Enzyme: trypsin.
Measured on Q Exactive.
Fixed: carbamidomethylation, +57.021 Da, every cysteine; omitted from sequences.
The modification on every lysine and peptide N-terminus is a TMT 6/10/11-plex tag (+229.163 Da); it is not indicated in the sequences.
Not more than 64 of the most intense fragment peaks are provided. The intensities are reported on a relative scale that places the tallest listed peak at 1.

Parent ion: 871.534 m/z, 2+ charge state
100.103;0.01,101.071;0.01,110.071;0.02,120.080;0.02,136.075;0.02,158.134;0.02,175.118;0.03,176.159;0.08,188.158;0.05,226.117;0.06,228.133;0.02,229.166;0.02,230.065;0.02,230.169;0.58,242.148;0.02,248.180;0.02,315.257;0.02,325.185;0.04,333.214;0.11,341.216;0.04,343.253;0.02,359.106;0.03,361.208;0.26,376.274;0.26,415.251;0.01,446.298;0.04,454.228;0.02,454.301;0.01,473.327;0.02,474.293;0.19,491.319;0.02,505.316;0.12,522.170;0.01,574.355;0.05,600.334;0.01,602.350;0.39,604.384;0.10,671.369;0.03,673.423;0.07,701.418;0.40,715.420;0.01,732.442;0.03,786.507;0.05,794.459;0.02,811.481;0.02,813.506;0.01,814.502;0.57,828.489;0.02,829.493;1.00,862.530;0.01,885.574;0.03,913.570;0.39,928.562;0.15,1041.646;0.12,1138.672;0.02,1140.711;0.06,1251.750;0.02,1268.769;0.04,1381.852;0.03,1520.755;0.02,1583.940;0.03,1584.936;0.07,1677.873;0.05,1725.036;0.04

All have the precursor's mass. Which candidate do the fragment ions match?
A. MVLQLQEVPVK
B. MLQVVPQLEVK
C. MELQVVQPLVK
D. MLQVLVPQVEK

MLQVLVPQVEK, listed as D. Ion types: b and y; matched: 7 for A, 11 for B, 3 for C and 18 for D.

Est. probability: 0.99
Peaks accounted for: 101.071 -> imm(Q); 226.117 -> internal PQ; 228.133 -> internal QV; 230.169 -> tag ion; 242.148 -> internal LQ; 325.185 -> internal VPQ; 333.214 -> a_1; 341.216 -> internal LQV; 361.208 -> b_1; 376.274 -> y_1; 415.251 -> y_5 2+; 446.298 -> a_2; 454.228 -> internal PQVE; 454.301 -> internal LQVL; 474.293 -> b_2; 505.316 -> y_2; 574.355 -> a_3; 602.350 -> b_3; 604.384 -> y_3; 673.423 -> a_4; 701.418 -> b_4; 715.420 -> y_4-NH3; 732.442 -> y_4; 786.507 -> a_5; 811.481 -> y_5-H2O; 814.502 -> b_5; 829.493 -> y_5; 862.530 -> precursor-H2O 2+; 885.574 -> a_6; 913.570 -> b_6; 928.562 -> y_6; 1041.646 -> y_7; 1138.672 -> b_8; 1140.711 -> y_8; 1251.750 -> y_9-NH3; 1268.769 -> y_9; 1381.852 -> y_10